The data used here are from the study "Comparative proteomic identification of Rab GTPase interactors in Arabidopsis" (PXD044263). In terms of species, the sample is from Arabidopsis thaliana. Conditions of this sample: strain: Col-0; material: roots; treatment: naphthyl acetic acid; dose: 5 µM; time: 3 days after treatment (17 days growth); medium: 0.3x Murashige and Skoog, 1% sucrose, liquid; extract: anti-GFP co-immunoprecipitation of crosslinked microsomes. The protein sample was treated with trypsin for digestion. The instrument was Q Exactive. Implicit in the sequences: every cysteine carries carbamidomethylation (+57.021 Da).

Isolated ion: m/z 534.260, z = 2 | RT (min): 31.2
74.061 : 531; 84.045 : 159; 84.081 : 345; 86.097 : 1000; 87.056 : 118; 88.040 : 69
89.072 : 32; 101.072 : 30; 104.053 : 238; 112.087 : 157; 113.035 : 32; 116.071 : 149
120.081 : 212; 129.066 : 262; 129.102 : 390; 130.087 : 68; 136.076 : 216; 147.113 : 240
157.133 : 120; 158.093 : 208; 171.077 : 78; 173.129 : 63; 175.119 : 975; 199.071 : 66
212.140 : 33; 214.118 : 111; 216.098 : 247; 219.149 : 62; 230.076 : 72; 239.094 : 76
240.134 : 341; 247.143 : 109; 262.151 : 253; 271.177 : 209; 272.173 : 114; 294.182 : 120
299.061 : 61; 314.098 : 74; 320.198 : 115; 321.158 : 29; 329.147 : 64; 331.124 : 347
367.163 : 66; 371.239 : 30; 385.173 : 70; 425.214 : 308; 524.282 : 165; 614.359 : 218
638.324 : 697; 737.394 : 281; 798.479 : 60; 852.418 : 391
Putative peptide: TNDVNVSYR
Estimated confidence: 0.99
Modified residues: none; Calculated monoisotopic mass: 1066.5043 Da; Intensity explained: 49%; Backbone bonds with an ion: 6 of 8; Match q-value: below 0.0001; Observed mass: 1066.505 Da
Peak assignments:
m/z 175.12: y1+
m/z 425.21: y3+
m/z 524.28: y4+
m/z 638.32: y5+
m/z 737.39: y6+
m/z 852.42: y7+
m/z 216.10: b2+
m/z 331.12: b3+
m/z 158.09: y1-NH3+
m/z 321.16: y2-NH3+
m/z 199.07: b2-NH3+
m/z 314.10: b3-NH3+
m/z 74.06: a1+
m/z 214.12: VN internal
m/z 230.08: ND internal
m/z 329.15: NDV internal
m/z 87.06: imm. N
m/z 88.04: imm. D
m/z 112.09: imm. R-NH3
m/z 136.08: imm. Y